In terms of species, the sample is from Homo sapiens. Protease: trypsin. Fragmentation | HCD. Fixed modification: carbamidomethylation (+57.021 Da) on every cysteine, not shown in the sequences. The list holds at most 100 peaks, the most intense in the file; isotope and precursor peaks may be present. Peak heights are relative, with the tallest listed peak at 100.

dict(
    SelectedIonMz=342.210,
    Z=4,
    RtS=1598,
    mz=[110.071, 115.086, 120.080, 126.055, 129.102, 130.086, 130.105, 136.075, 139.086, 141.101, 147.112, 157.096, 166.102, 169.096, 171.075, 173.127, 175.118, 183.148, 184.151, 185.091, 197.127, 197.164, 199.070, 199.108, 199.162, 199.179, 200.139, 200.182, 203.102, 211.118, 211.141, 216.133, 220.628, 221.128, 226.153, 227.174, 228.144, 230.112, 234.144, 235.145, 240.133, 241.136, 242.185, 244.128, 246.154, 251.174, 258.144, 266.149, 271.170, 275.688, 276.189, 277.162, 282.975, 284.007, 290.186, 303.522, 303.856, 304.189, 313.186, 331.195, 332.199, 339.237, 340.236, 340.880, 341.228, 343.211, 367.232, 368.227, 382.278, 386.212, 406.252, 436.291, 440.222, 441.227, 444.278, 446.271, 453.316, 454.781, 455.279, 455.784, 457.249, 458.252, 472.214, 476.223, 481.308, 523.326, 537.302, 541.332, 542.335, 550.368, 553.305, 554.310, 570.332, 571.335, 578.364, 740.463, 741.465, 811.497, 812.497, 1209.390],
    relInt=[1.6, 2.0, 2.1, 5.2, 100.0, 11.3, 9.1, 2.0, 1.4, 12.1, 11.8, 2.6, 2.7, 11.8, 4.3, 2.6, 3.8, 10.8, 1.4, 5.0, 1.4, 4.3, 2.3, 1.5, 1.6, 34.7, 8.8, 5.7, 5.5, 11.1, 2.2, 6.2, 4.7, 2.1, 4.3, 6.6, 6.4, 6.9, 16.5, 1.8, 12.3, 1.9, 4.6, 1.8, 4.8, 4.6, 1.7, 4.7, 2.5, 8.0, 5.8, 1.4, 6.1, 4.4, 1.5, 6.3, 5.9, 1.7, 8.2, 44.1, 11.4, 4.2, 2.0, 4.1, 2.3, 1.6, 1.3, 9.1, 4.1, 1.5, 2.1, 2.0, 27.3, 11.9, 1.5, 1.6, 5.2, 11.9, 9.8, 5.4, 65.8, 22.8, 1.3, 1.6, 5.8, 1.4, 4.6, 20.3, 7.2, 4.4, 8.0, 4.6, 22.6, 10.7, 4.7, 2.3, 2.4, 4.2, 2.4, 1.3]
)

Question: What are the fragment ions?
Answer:
ion	m/z
y1 +K	147.112
y2 +S	234.144
y3 +P	331.195
y3^2	166.102
y4 +L	444.278
y5 +P	541.332
y5^2	271.170
y7 +AK	740.463
y8 +A	811.497
y8^2	406.252
y9^2 +P	454.781
y9^3	303.522
y1-H2O	129.102
y1-NH3	130.086
y2-H2O	216.133
y3-H2O	313.186
y3-H2O^2	157.096
y5-H2O	523.326
y9-NH3^2	446.271
b2-H2O	199.070
b4-H2O^2	220.628
b5-H2O	537.302
internal PAA	240.133
internal LKP	339.237
internal KPAA	368.227
internal KPLP	436.291
internal PAAKPL	578.364
y1-H2O isotope	130.105
b4-H2O^2 isotope	221.128
y2 isotope	235.145
internal PAA isotope	241.136
y9^3 isotope	303.856
y9^3 2nd isotope	304.189
y3 isotope	332.199
y9^2 isotope	455.279
y9^2 2nd isotope	455.784
y5 isotope	542.335
y8 isotope	812.497

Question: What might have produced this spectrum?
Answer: ESLKPAAKPLPSK [highly likely]

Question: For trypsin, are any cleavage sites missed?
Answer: The peptide contains none.

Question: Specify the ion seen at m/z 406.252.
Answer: At m/z 406.252 the ion is y8^2, which denotes the last 8 residues (AAKPLPSK), charge 2+.

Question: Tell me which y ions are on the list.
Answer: y1, y2, y3, y4, y5, y7, y8 and y9.

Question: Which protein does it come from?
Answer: Microtubule-associated protein 1B (MAP1B, P46821), residues 543 to 555.